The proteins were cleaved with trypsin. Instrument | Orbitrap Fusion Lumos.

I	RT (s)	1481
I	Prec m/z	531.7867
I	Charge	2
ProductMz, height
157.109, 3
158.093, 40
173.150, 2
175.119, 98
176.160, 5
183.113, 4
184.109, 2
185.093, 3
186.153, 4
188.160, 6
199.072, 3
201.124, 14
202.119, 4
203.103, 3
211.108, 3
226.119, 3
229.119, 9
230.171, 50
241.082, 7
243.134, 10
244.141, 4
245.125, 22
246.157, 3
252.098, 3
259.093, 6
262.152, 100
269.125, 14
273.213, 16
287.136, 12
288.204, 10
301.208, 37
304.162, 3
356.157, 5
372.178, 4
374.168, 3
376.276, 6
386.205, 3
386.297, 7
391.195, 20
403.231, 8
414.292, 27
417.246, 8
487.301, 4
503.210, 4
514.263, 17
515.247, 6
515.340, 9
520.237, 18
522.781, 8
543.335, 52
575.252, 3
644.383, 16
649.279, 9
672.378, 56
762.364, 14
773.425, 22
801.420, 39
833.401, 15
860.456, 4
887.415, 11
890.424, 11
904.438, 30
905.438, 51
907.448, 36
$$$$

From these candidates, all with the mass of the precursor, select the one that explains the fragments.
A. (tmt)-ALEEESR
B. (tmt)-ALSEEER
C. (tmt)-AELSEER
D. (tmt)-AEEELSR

Final answer: A, (tmt)-ALEEESR. Ion matches (b and y): 11 for A, 6 for B, 6 for C and 5 for D.

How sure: very strong, 99%
Labelled peaks:
| m/z | ion |
|---|---|
| 157.109 | y1-H2O |
| 158.093 | y1-NH3 |
| 175.119 | y1 |
| 230.171 | tag ion |
| 241.082 | internal EE-H2O |
| 243.134 | internal LE |
| 244.141 | y2-H2O |
| 245.125 | y2-NH3 |
| 259.093 | internal EE |
| 262.152 | y2 |
| 273.213 | a1 |
| 301.208 | b1 |
| 372.178 | internal LEE |
| 374.168 | y3-NH3 |
| 386.297 | a2 |
| 391.195 | y3 |
| 414.292 | b2 |
| 503.210 | y4-NH3 |
| 515.340 | a3 |
| 520.237 | y4 |
| 522.781 | prec-H2O 2+ |
| 543.335 | b3 |
| 644.383 | a4 |
| 649.279 | y5 |
| 672.378 | b4 |
| 762.364 | y6 |
| 773.425 | a5 |
| 801.420 | b5 |